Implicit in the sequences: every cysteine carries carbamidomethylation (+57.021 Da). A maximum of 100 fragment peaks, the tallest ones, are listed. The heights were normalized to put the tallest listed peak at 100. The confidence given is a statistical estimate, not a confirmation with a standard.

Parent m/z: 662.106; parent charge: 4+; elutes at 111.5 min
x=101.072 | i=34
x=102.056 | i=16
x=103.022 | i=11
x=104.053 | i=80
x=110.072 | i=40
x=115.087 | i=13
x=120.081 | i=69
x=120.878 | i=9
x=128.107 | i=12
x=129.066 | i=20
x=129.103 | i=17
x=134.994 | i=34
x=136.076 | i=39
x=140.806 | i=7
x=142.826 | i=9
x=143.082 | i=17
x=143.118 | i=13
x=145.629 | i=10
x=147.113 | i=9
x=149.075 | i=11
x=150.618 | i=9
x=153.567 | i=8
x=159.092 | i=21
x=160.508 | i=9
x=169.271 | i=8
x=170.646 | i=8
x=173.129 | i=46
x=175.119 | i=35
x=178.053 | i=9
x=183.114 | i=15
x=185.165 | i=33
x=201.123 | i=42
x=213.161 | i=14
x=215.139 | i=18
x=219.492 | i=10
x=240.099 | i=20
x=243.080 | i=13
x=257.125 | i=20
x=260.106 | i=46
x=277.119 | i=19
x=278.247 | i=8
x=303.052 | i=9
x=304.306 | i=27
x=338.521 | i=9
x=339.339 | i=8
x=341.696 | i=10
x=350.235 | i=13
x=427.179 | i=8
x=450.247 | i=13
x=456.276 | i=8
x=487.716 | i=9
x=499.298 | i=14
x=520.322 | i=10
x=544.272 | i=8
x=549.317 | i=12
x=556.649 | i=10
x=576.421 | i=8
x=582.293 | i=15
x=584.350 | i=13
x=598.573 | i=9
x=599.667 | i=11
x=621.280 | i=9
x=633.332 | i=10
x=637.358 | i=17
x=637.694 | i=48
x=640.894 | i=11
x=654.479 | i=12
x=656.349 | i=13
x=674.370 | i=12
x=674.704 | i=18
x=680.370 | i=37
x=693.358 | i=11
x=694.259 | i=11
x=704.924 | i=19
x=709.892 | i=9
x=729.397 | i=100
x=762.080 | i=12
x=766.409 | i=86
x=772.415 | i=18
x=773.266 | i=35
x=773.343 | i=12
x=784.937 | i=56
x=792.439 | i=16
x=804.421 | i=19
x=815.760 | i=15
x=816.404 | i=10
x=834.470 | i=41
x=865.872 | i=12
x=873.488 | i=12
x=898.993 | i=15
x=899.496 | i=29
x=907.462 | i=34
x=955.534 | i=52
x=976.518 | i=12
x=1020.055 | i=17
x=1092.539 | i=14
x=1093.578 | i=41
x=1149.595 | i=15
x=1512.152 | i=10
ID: VTMQFELEVCQLQKPDVVGIRR [99%]
Calculated mass: 2644.3829 Da
Share of listed intensity explained: 46%
Protein: Maternal embryonic leucine zipper kinase (MELK, Q14680)
Organism: Homo sapiens
Stretches of unproven order: V1-T2, M3-Q4, P15-D16, V17-R21
Matched peaks:
729.397 y18³⁺
104.053 imm. M
120.081 imm. F
784.937 y13²⁺
955.534 y16²⁺
260.106 MQ internal
173.129 a2
201.123 b2
834.470 y14²⁺
1093.578 y18²⁺
680.370 y17³⁺
175.119 y1
101.072 imm. Q
899.496 y15²⁺ iso1
704.924 y12²⁺
277.119 FE internal
637.358 y16³⁺
1020.055 y17²⁺
102.056 imm. E
815.760 y20³⁺
898.993 y15²⁺
183.114 b2-H2O
1092.539 b19-H2O²⁺
350.235 y6²⁺
584.350 y10²⁺
640.894 y11²⁺
599.667 y15³⁺
520.322 y9²⁺
556.649 y14³⁺
456.276 y8²⁺

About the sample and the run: Organism: Homo sapiens. Deep site-specific mapping of SUMO2/3 acceptor lysines in human U2OS cells using a lysine-deficient (K0) SUMO enrichment strategy, with analysis of co-modification by phosphorylation and other PTMs. Replicate preparations in several series were analysed both unfractionated and as peptide fractions. Recorded for this sample: strain: U2OS; material: cells; method: Q Exactive HF. Protease for the digest: trypsin. Which fragmentation method? HCD.